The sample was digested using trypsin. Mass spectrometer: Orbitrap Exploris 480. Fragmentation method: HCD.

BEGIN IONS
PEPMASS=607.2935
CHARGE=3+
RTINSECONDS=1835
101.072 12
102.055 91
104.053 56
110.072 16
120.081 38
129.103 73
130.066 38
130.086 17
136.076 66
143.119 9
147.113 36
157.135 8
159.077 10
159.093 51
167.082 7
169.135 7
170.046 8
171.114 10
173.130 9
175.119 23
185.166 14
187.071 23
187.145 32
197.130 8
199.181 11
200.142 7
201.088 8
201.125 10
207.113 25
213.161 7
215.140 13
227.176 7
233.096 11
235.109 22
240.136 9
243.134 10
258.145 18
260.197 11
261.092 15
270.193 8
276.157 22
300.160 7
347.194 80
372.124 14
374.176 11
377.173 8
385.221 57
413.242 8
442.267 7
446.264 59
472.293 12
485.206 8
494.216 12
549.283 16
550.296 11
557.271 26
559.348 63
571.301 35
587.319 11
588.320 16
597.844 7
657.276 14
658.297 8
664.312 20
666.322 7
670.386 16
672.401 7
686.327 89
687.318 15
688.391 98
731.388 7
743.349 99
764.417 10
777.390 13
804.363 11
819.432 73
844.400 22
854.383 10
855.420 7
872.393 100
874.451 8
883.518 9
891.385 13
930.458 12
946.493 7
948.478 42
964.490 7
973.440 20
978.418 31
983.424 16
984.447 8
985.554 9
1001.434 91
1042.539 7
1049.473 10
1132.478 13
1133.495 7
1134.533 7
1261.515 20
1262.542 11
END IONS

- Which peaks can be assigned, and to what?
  {"872.393": "b7", "743.349": "b6", "688.391": "y6", "102.055": "imm(E)", "1001.434": "b8", "686.327": "b5", "347.194": "y3", "129.103": "y1-H2O", "819.432": "y7", "559.348": "y5", "446.264": "y4", "385.221": "b3", "104.053": "imm(M)", "159.093": "imm(W)", "948.478": "y8", "147.113": "y1", "571.301": "b4", "187.071": "internal-GE", "844.400": "a7", "276.157": "y2", "1261.515": "b10", "973.440": "a8", "258.145": "y2-H2O", "130.086": "y1-NH3", "670.386": "y6-H2O", "983.424": "b8-H2O", "261.092": "internal-EM", "185.166": "internal-LV-CO", "1132.478": "b9", "215.140": "internal-EL-CO", "930.458": "y8-H2O", "233.096": "internal-EM-CO", "374.176": "internal-MEL", "243.134": "internal-EL", "159.077": "internal-GE-CO", "854.383": "b7-H2O", "171.114": "internal-VA", "143.119": "internal-VA-CO", "270.193": "b2", "201.088": "internal-AE", "413.242": "internal-ELVA", "213.161": "internal-LV", "1134.533": "y10"}

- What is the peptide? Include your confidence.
  RIDWDGEEMELVAEK (0.99)

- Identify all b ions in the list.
  b2, b3, b4, b5, b6, b7, b8, b9 and b10.

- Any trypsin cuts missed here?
  It contains 1, located after R1.

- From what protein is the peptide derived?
  CBS domain-containing protein (MMP1016, Q6LYH5, Methanococcus maripaludis), residues 346 to 360.

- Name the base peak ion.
  The ion observed at m/z 872.393 is b7. It represents the first 7 residues (RIDWDGE), charge 1+.